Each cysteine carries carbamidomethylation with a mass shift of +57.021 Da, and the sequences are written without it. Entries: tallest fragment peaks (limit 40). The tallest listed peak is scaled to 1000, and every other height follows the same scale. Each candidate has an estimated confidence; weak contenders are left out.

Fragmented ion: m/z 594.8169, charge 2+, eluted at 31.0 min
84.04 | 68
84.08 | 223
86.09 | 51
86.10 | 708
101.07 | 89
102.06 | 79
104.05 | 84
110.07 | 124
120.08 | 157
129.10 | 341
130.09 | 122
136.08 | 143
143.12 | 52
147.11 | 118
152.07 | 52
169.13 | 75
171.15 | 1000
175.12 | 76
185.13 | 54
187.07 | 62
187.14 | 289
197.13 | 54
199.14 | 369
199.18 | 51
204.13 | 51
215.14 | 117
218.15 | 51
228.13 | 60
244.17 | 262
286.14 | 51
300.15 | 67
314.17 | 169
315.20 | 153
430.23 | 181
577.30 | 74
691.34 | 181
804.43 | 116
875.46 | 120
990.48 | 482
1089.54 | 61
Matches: {"VVDALNFDAPK": "almost certain"}
PTMs: none | Elemental formula: C54H85N13O17 | Error: +0.5 ppm | Intensity explained: 76% | Bond coverage: 9 of 10 | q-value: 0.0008 | Protein match: Large ribosomal subunit protein uL4 (rplD, E6MHM5) | Protein positions: 125-135 | Protein's organism: Pseudoramibacter alactolyticus | Residues whose order the peaks leave open: none
Identified fragments:
84.04 | 68 (?)
84.08 | 223 (Imm-K-NH3)
86.09 | 51 (?)
86.10 | 708 (Imm-L/I)
101.07 | 89 (?)
102.06 | 79 (?)
104.05 | 84 (?)
110.07 | 124 (?)
120.08 | 157 (Imm-F)
129.10 | 341 (y1-H2O)
130.09 | 122 (y1-NH3)
136.08 | 143 (?)
143.12 | 52 (?)
147.11 | 118 (y1)
152.07 | 52 (?)
169.13 | 75 (?)
171.15 | 1000 (a2)
175.12 | 76 (?)
185.13 | 54 (int AL)
187.07 | 62 (int DA)
187.14 | 289 (?)
197.13 | 54 (?)
199.14 | 369 (b2)
199.18 | 51 (?)
204.13 | 51 (?)
215.14 | 117 (?)
218.15 | 51 (?)
228.13 | 60 (int LN)
244.17 | 262 (y2)
286.14 | 51 (int VDA)
300.15 | 67 (int DAL)
314.17 | 169 (b3)
315.20 | 153 (y3)
430.23 | 181 (y4)
577.30 | 74 (y5)
691.34 | 181 (y6)
804.43 | 116 (y7)
875.46 | 120 (y8)
990.48 | 482 (y9)
1089.54 | 61 (?)

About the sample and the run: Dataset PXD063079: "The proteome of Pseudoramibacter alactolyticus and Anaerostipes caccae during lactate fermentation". Species listed for the study: Anaerostipes caccae and Pseudoramibacter alactolyticus. Sample details: material: cells; time: mid-exponential phase. Enzyme: trypsin. The instrument in this experiment was Q Exactive; ions were fragmented by HCD.